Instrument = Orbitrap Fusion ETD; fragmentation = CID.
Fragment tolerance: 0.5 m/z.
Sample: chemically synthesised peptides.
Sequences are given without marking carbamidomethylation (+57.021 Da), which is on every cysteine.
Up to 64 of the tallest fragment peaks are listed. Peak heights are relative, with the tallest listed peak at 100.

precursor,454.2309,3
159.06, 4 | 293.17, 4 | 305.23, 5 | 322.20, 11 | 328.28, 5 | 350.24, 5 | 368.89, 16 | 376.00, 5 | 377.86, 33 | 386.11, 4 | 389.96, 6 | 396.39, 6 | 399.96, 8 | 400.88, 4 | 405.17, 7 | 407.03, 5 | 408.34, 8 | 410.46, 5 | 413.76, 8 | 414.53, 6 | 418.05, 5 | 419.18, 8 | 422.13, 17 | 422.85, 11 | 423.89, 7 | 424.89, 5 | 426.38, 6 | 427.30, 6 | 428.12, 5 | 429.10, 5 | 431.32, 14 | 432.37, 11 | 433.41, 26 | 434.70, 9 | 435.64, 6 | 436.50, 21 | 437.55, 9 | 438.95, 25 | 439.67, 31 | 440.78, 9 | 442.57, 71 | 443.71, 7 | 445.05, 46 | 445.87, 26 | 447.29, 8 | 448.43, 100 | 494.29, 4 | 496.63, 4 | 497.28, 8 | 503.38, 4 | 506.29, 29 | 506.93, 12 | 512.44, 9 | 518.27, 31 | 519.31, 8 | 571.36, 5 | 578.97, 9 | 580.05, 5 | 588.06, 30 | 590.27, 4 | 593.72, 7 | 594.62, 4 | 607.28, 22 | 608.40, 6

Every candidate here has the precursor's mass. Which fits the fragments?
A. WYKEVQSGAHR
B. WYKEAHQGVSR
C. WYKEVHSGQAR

C

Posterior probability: 99%
Peak labels:
431.32,y4
518.27,y5
377.86,y7++
442.57,y8++
506.29,y9++
588.06,y10++
350.24,b2
607.28,b4
422.13,b6++
322.20,a2
448.43,parent-H2O+++
519.31,y5 13C
608.40,b4 13C